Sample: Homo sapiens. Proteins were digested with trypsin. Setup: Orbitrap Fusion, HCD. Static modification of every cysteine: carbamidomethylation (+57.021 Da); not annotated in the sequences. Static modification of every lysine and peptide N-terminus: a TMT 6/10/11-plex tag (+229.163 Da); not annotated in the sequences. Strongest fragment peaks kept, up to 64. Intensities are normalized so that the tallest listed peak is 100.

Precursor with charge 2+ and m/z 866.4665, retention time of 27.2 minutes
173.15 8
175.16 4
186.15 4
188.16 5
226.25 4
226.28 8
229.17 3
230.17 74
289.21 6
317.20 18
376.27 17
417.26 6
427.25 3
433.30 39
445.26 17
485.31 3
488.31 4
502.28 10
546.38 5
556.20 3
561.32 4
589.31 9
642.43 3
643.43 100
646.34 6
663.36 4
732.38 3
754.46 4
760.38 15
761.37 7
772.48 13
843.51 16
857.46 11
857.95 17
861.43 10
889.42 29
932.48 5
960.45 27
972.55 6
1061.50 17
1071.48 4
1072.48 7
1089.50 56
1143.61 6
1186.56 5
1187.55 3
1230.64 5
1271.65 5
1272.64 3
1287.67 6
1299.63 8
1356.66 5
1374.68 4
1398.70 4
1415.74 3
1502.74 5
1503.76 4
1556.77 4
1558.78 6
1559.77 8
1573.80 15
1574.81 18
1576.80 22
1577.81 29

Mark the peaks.
- tag ion, 230.17
- a1, 289.21
- b1, 317.20
- y1, 376.27
- a2, 417.26
- b2-H2O, 427.25
- y2, 433.30
- b2, 445.26
- b3, 502.28
- y3, 546.38
- a4, 561.32
- b4, 589.31
- y4, 643.43
- b5, 646.34
- a6, 732.38
- y5-H2O, 754.46
- b6, 760.38
- y5, 772.48
- y6, 843.51
- p-H2O 2+, 857.46
- p-NH3 2+, 857.95
- a7, 861.43
- b7, 889.42
- b8, 960.45
- y7, 972.55
- a9, 1061.50
- b9-H2O, 1071.48
- b9-NH3, 1072.48
- b9, 1089.50
- y9, 1143.61
- b10, 1186.56
- y10, 1230.64
- y11, 1287.67
- b11, 1299.63
- b12, 1356.66
- y12-NH3, 1398.70
- y12, 1415.74

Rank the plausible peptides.
SQGSGNEAEPLGK
Certainty: 0.99

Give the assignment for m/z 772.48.
Peak m/z 772.48 -> y5: the last 5 residues (EPLGK), charge 1+.

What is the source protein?
SPATS2-like protein (SPATS2L, Q9NUQ6), residues 452 to 464.

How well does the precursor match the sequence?
The m/z should be 866.4675 in theory, so the error is -1.2 ppm.

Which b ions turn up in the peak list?
b1, b2, b3, b4, b5, b6, b7, b8, b9, b10, b11 and b12.